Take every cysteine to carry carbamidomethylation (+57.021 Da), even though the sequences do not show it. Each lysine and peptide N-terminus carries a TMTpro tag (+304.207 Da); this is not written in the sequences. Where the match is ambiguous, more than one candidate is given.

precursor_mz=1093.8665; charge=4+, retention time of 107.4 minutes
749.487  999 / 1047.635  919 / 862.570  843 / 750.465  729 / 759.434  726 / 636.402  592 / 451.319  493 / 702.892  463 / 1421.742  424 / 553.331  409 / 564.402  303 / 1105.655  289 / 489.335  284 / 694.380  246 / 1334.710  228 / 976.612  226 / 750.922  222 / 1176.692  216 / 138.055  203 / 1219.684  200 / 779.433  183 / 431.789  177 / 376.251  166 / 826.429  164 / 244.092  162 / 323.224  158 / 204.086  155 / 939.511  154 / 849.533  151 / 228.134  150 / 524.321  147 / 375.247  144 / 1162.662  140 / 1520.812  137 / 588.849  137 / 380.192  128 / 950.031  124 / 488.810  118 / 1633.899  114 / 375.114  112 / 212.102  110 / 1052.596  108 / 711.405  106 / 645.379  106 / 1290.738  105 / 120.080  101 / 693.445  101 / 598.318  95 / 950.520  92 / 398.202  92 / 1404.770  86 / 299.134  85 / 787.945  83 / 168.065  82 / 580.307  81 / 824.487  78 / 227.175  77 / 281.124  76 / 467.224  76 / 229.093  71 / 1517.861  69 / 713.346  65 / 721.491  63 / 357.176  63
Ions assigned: 749.487 = b_4, 1047.635 = y_7, 862.570 = b_5, 750.465 = y_4, 636.402 = b_3, 451.319 = y_1, 1421.742 = y_11, 564.402 = y_2, 1105.655 = b_7, 489.335 = b_2, 1334.710 = y_10, 976.612 = b_6, 1176.692 = b_8, 1219.684 = y_9, 376.251 = b_1, 244.092 = int NE, 849.533 = y_5, 228.134 = int LN, 524.321 = y_7++, 1162.662 = y_8, 1520.812 = y_12, 1633.899 = y_13, 375.114 = int SDGD, 212.102 = int PN, 1290.738 = b_9, 120.080 = imm. F, 693.445 = y_3, 598.318 = int PNSVSL, 398.202 = int PNSV, 1404.770 = b_10, 299.134 = int PNS, 227.175 = int IL, 281.124 = int PNS-H2O, 229.093 = int NN, 1517.861 = b_11, 721.491 = a_4, 357.176 = int LNE
Best hit: AIFILNEANNLGLLDPNSVSLIILVSDGDPTVGELK (prob. 0.99)
PTMs: only the fixed ones | Calculated monoisotopic mass: 4371.4438 Da | Precursor error: -1.6 ppm | Share of listed intensity explained: 66% | Cleavages seen: 23 of 35 | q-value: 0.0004 | Protein match: Inter-alpha-trypsin inhibitor heavy chain H2 (ITIH2, P19823) | Organism: Homo sapiens | Neutral mass: 4371.437 Da

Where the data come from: Biological source: Homo sapiens. Digestion protease: trypsin. Mass spectrometer: Orbitrap Exploris 480. Fragmentation method: HCD.